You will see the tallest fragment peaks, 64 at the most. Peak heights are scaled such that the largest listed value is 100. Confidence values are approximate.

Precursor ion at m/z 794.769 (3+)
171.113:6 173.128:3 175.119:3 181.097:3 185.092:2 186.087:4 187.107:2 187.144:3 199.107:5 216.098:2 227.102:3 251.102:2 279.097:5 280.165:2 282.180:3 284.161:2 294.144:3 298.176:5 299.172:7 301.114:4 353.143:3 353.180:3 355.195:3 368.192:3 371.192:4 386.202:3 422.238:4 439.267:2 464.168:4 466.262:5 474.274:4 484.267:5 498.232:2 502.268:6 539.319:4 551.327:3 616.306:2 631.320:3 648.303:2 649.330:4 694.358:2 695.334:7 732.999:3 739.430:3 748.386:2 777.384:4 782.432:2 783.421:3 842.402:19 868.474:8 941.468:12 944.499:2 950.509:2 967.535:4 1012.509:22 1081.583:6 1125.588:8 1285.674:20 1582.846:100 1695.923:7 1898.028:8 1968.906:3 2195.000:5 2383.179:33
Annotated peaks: 171.11 is b2, 181.10 is internal-PT-H2O, 186.09 is internal-GQ, 187.11 is internal-SV, 199.11 is internal-PT, 216.10 is internal-QS, 280.17 is internal-PTV-H2O, 298.18 is internal-PTV, 299.17 is b3, 355.20 is internal-PTVG, 368.19 is b4-H2O, 386.20 is b4, 484.27 is y8++, 502.27 is internal-PTVGF, 539.32 is y4, 616.31 is internal-PTVGFN, 739.43 is y6, 782.43 is b8-H2O, 783.42 is b8-NH3, 868.47 is y7, 950.51 is y8-NH3, 967.54 is y8, 1081.58 is y9, 1285.67 is y11, 1582.85 is y14, 1695.92 is y15, 1898.03 is y17
Sequence: LGQSVTTIPTVGFNVETVTYKK (high)
Theoretical neutral mass: 2381.2842 Da
Explained intensity: 53%
Bond coverage: 12 of 21
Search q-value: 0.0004
Neutral mass: 2381.285 Da
Order not shown by the fragments: L1-G2, P9-V11, G12-F13, T17-V18, T19-K22

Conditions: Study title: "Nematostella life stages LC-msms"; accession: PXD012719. Organism: Nematostella vectensis. Digestion enzyme: trypsin. Mass spectrometer used: Q Exactive. Multiply charged fragments may be listed at their singly charged m/z, since the data were charge-deconvoluted.